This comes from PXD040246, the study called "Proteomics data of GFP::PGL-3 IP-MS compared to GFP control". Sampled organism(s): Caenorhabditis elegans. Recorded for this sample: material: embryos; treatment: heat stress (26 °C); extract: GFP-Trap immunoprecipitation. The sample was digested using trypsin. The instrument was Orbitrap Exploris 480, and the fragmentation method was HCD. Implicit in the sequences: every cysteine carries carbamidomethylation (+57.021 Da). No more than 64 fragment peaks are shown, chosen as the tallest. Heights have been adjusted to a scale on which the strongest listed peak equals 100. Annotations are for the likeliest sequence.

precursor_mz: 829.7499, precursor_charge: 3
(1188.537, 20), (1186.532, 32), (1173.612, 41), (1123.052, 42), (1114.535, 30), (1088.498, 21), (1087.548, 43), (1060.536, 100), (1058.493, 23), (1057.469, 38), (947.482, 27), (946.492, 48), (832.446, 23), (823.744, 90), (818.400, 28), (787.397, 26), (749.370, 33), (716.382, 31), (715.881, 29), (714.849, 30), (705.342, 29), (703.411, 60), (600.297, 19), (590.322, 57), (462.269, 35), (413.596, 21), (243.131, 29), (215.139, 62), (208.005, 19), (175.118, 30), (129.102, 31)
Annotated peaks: 175.118 y1; 215.139 a2; 243.131 b2; 462.269 y4; 590.322 y5; 703.411 y6; 705.342 b12-18^2; 715.881 y12^2; 716.382 y12^2 13C; 823.744 parent-18^3; 832.446 y7; 946.492 y8; 1057.469 b9; 1060.536 y9; 1087.548 y18^2; 1114.535 y19-17^2; 1123.052 y19^2; 1173.612 y10; 1186.532 b10
Sequence: ELADVEREDEKLNNEIQSISR (prob. 99%)
Mods: none | Formula: C102H171N31O41 | Calculated monoisotopic mass: 2486.2249 Da | Mass error: +1.2 ppm | Explained intensity: 74% | Protein match: Structural maintenance of chromosomes protein 3 (smc-3, B2FDA8) | Measured neutral mass: 2486.228 Da